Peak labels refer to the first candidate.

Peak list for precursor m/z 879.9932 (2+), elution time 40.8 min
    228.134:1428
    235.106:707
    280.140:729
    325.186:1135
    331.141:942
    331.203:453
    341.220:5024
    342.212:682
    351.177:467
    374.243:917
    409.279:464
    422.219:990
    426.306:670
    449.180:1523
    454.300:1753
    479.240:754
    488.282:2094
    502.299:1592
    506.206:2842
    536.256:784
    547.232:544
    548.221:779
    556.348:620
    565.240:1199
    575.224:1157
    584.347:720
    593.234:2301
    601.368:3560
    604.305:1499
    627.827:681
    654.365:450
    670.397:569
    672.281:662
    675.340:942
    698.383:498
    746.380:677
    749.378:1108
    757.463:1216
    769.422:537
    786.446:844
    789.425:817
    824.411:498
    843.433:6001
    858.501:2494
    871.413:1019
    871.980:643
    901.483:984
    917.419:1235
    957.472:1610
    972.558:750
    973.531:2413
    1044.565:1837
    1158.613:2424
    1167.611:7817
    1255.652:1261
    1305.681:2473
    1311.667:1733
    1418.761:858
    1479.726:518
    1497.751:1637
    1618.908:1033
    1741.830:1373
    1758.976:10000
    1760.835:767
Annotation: 228.13 b2; 341.22 b3; 374.24 y3; 426.31 a4; 454.30 b4; 502.30 y4; 584.35 b5-NH3; 601.37 b5; 698.38 b6-NH3; 757.46 y7; 769.42 b7-NH3; 786.45 b7; 858.50 y8; 901.48 b8; 973.53 y9; 1044.57 y10; 1158.61 b11; 1305.68 y12; 1418.76 y13; 1758.98 prec
Possible identities:
1) LNILFNADTGVVQQVK (confidence 99%)
Formula: C79H131N21O24; Monoisotopic mass: 1757.9676 Da; Precursor error: +2.4 ppm; Bond coverage: 11 of 15; Taxon: Caulobacter vibrioides; Measured neutral mass: 1757.972 Da
Likely also present: DFWGSPLNPAADSAVGR (2+), giving 449.18 b3; 506.21 b4; 593.23 b5; 604.31 y6; 675.34 y7; 746.38 y8; 843.43 y9; 917.42 b8; 957.47 y10; 1167.61 y12; 1311.67 y14; 1497.75 y15

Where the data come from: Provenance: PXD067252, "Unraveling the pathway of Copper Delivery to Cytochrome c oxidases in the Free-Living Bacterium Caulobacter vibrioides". Organism: Caulobacter vibrioides NA1000. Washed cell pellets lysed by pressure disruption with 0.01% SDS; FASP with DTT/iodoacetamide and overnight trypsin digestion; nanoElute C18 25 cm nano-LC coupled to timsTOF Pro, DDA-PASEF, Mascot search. The peptides come from proteins digested with trypsin. Run on timsTOF Pro.